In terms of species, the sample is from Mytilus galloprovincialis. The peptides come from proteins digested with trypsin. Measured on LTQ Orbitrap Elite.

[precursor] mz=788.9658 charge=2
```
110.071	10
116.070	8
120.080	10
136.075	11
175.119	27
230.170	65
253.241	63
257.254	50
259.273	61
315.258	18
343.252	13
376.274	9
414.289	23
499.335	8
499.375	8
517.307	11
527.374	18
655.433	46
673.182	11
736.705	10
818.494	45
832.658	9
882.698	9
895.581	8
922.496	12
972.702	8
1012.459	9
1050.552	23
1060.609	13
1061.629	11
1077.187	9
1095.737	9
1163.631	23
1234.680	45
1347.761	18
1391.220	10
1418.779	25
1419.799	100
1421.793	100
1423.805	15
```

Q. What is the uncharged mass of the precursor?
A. In daltons, 1575.917, from (m/z − 1.00728) × 2.

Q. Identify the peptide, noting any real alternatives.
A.
  [TMT6plex]-LALQYLETAVAR	0.99

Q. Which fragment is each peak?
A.
| m/z | ion |
|---|---|
| 136.075 | imm Y |
| 175.119 | y(1) |
| 230.170 | whole tag |
| 315.258 | a(1) |
| 343.252 | b(1) |
| 414.289 | b(2) |
| 499.375 | a(3) |
| 517.307 | y(5) |
| 527.374 | b(3) |
| 655.433 | b(4) |
| 818.494 | b(5) |
| 922.496 | y(8) |
| 1050.552 | y(9) |
| 1060.609 | b(7) |
| 1163.631 | y(10) |
| 1234.680 | y(11) |